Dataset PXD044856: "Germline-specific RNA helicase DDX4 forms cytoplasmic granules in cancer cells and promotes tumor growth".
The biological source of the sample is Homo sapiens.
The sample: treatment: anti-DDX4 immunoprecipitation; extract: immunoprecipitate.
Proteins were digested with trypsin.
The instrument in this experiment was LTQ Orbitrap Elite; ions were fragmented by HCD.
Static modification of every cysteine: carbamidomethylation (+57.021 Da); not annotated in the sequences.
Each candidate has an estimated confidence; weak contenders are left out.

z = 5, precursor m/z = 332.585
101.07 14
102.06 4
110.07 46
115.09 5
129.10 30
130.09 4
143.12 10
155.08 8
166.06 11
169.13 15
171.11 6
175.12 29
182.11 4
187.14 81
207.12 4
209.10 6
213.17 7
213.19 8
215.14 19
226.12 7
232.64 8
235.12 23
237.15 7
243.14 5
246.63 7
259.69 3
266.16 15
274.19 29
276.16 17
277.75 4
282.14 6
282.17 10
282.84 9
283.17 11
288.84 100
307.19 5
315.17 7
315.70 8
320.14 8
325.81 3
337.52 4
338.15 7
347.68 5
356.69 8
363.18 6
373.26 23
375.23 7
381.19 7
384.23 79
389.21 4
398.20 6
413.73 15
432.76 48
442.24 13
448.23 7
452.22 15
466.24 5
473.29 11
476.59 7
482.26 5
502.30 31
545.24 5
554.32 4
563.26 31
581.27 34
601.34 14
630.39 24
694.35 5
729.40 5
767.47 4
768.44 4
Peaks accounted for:
102.06,imm(E)
110.07,imm(H)
175.12,y1
187.14,a2
207.12,internal PH-CO
209.10,internal AH
215.14,b2
235.12,internal PH
243.14,internal LE
266.16,internal HK
274.19,y2
288.84,y7+++
307.19,y5-NH3++
315.70,y5++
320.14,internal EAH-H2O
338.15,internal EAH
373.26,y3
375.23,y6-H2O++
381.19,internal HKD
384.23,y6++
398.20,b7++
432.76,y7++
452.22,internal AHKD
482.26,y12+++
502.30,y4
554.32,y9++
630.39,y5
Ranking:
#1 TLEAHKDPHKEVVR - 0.99
Mods: none | Bond coverage: 9 of 13 | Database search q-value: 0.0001 | Source protein: CLIP-associating protein 2 (CLASP2, O75122) | Protein positions: 1148-1161 | Measured neutral mass: 1657.889 Da